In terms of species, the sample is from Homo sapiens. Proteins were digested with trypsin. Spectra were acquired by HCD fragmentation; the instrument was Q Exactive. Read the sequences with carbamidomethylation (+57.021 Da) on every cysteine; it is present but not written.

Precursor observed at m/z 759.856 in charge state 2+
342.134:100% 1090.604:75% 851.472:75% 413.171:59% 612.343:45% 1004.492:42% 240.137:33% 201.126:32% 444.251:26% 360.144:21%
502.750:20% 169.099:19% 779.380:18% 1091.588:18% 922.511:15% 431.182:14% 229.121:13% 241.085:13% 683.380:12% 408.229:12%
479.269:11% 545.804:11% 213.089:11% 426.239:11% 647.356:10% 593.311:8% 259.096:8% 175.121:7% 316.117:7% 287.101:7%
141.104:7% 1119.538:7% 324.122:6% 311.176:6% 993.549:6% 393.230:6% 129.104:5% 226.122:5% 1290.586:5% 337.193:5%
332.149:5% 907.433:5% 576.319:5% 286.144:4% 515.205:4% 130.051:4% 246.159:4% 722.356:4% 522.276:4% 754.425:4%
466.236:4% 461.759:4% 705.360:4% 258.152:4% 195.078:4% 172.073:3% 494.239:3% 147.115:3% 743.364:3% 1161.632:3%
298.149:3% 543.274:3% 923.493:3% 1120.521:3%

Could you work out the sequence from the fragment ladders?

Since the precursor at m/z 759.856 has charge 2+, its neutral mass is 1517.697 Da.

We read the y series from the C-terminus, starting from water plus a proton (19.018):
y1 175.121: +156.103 = R
y2 246.159: +71.038 = A
y3 393.230: +147.071 = F
y4 522.276: +129.046 = E
y5 593.311: +71.035 = A
y6 722.356: +129.045 = E
y7 779.380: +57.024 = G
y8 907.433: +128.053 = Q
y9 1004.492: +97.059 = P
y? 1290.586: +286.094 = an open gap
From the last y ion up to MH+: 228.12 = a gap that could be D + L/I, or E + V

b series read N-terminus first; origin at a proton (1.007):
b2 229.121: +228.114 = a gap that could be D + L/I, or E + V
b3 286.144: +57.023 = G

Between the cleavages of b 286.144 and y 1004.492, by the precursor mass: 229.08 = a gap that could be D + N

So far the sequence reads <gap 228.114>G<gap 229.08>PQGEAEFAR, with masses in place of the unread parts.

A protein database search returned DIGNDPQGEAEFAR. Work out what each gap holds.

The gap of 228.114 is DI, calculated 228.111.
The gap of 229.08 is ND, calculated 229.070.
Calculated mass 1517.675 Da; observed 1517.697 Da.

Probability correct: 99%
Fragment assignments: 175.121 y1; 246.159 y2; 393.230 y3; 522.276 y4; 593.311 y5; 722.356 y6; 779.380 y7; 907.433 y8; 1004.492 y9; 502.750 y9(2+); 1290.586 y12; 229.121 b2; 286.144 b3; 494.239 y9-17(2+); 201.126 a2